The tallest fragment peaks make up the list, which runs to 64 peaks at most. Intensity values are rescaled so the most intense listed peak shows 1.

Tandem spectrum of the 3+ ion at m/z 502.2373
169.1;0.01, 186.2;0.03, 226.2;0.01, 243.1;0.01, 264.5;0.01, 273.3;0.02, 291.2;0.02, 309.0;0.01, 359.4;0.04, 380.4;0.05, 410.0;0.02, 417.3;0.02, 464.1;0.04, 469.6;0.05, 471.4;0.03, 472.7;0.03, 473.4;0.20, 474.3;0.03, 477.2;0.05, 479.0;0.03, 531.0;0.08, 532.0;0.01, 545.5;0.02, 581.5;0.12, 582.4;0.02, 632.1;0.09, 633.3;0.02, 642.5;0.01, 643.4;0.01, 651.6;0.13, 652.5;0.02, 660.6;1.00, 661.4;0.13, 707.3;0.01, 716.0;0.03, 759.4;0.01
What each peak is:
b2	186.2
y6^2	380.4
y3	417.3
y8^2	473.4
y9^2	531.0
y10^2	581.5
y11^2	632.1
y12-H2O^2	651.6
y5 or y12^2	660.6
Best match: GQGTTDGEVDKNQR
P(correct): 0.99
Mods: none | Precursor error: -0.9 ppm | Share of listed intensity explained: 71% | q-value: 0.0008 | Precursor neutral mass: 1503.690 Da

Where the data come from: The biological source of the sample is Arabidopsis thaliana. The protease here was trypsin. Instrument = LTQ Orbitrap Velos. Fragment masses are of low resolution, good to about 0.5 m/z.